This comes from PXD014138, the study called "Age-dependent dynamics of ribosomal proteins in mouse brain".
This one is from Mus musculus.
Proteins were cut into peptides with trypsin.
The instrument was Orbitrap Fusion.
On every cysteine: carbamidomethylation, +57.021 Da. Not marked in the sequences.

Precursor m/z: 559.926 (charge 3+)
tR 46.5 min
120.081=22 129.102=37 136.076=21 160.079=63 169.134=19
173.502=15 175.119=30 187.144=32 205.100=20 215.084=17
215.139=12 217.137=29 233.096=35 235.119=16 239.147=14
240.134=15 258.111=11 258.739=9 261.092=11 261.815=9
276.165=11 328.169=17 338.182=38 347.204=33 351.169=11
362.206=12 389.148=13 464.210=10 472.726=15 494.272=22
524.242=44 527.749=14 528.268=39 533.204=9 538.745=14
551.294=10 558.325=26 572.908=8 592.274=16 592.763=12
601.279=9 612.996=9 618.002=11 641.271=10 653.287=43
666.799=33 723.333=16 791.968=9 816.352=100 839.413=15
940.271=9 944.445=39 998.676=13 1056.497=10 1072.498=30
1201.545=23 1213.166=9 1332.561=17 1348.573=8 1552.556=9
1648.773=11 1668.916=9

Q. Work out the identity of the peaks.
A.
175.119 y1 +R
338.182 y2 +Y
524.242 y4 +GE
653.287 y5 +E
816.352 y6 +Y
944.445 y7 +K
472.726 y7^2
1072.498 y8 +Q
1201.545 y9 +E
601.279 y9^2
666.799 y10^2 +M
723.333 y11^2 +I
233.096 b2 +MT
464.210 y7-NH3^2
527.749 y8-H2O^2
592.274 y9-H2O^2
592.763 y9-NH3^2
215.084 b2-H2O
328.169 b3-H2O
205.100 a2
187.144 int(TI-CO)
215.139 int(TI)
261.092 int(ME)
389.148 int(MEQ)
136.076 imm Y

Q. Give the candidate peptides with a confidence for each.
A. MTIMEQKYEGEYR, very high

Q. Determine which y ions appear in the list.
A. y1, y2, y4, y5, y6, y7, y8, y9, y10 and y11.